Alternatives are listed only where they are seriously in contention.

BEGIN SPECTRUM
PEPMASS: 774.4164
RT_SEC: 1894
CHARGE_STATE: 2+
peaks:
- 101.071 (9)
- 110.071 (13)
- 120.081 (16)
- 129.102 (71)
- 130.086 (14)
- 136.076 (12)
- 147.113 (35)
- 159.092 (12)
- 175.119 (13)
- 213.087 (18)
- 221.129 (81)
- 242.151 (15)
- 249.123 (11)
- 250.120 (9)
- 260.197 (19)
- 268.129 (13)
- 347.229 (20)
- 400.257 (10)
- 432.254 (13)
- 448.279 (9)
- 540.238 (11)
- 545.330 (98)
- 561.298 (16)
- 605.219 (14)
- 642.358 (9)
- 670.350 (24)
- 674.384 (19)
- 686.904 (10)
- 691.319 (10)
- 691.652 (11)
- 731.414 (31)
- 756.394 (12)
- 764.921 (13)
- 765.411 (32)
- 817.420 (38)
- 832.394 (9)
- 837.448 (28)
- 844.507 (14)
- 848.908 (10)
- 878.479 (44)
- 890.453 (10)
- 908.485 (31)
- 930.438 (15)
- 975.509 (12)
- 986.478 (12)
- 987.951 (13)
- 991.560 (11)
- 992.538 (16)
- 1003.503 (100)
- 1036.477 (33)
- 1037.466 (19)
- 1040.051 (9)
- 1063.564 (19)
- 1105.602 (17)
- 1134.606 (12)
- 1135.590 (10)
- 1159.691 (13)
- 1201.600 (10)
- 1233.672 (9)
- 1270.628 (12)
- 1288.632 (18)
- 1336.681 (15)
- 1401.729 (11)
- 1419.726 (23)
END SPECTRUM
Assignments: Q immonium (101.071), F immonium (120.081), y1-18 (129.102), y1-17 (130.086), y1 (147.113), W immonium (159.092), y2 (260.197), y3 (347.229), y4 (448.279), b5-17 (540.238), y5 (545.330), a6 (642.358), b6 (670.350), y6 (731.414), precursor-18(2+) (765.411), b7 (817.420), y7 (878.479), a8 (975.509), b8-17 (986.478), y8 (991.560), b8 (1003.503), y9 (1105.602), b10 (1201.600), y10 (1233.672), b11-18 (1270.628), b11 (1288.632), b12 (1401.729), y12 (1419.726)
Proposed peptide: KGEQNIFWPTSIK - 99%
Mods: none | Chemical formula: C72H110N18O20 | Calculated mass: 1546.8144 Da | Explained intensity: 55% | Backbone bonds with an ion: 11 of 12 | Protein: GH3 auxin-responsive promoter (Celly_1934, F0RD56) | Protein positions: 84-96 | Species: Cellulophaga lytica | Precursor neutral mass: 1546.818 Da | Order not shown by the fragments: G2-E3
Likely co-fragmented peptide: TFPDYNDMADNKAYLESVAR/3 at m/z 774.03, with y1 (175.119), b2 (249.123), y4 (432.254), y5 (561.298), y6 (674.384), y7 (837.448), y8 (908.485), y12 (1336.681)

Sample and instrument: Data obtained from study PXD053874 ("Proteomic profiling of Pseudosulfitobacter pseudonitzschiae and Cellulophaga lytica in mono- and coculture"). Species in the dataset: Cellulophaga lytica and Pseudosulfitobacter pseudonitzschiae. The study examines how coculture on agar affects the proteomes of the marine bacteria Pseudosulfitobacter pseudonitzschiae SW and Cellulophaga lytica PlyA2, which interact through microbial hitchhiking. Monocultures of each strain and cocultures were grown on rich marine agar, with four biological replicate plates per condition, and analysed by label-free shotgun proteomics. Sample details: material: cells from agar colonies; medium: RMAR agar (1.2% agar). Enzyme used for proteolysis: trypsin. Instrument used: Orbitrap Exploris 480. Fragmentation used: HCD.